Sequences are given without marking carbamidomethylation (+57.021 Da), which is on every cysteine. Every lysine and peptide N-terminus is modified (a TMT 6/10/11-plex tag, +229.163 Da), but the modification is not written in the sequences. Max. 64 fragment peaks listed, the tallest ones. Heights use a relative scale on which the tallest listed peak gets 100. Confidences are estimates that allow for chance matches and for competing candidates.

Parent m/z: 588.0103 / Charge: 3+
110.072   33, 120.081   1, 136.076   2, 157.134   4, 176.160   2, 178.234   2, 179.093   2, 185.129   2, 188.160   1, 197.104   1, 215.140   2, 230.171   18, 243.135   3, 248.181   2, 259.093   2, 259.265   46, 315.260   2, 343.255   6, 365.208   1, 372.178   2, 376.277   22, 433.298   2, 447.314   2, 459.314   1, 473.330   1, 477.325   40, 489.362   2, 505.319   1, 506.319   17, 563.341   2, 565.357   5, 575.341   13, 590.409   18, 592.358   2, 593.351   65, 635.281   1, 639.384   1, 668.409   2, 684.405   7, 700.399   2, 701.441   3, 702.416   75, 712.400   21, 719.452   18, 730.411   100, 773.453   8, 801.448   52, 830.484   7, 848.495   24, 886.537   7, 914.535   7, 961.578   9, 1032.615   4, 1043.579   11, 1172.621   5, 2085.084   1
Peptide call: LYSHAIEEITK (near certain, 99%)
Modifications: only the fixed ones; Elemental formula: C75[13C]8H134N16[15N]2O23; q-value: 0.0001; Protein match: Oligopeptidase PepF (pepF, O31605); Protein's organism: Bacillus subtilis; Neutral mass: 1761.009 Da; Order taken from the database: none
Annotated peaks: H immonium at 110.072, Y immonium at 136.076, int. AI-CO at 157.134, int. AI at 185.129, int. IT at 215.140, intact tag at 230.171, int. IE at 243.135, int. EE at 259.093, a1+ at 315.260, b1+ at 343.255, int. IEE at 372.178, y1+ at 376.277, y2-H2O+ at 459.314, y2+ at 477.325, b2+ at 506.319, a3+ at 565.357, b3-H2O+ at 575.341, y3+ at 590.409, b3+ at 593.351, y4-H2O+ at 701.441, a4+ at 702.416, b4-H2O+ at 712.400, y4+ at 719.452, b4+ at 730.411, a5+ at 773.453, b5+ at 801.448, y5-H2O+ at 830.484, y5+ at 848.495, a6+ at 886.537, b6+ at 914.535, y6+ at 961.578, y7+ at 1032.615, b7+ at 1043.579, b8+ at 1172.621

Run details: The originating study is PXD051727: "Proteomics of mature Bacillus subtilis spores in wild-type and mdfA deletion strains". Taxonomy: Bacillus subtilis PY79. Sample conditions: strain: PY79; material: mature spores; extract: high pH reversed-phase peptide fraction; fraction: 4. Cleaved with trypsin. Data were collected on Orbitrap Fusion.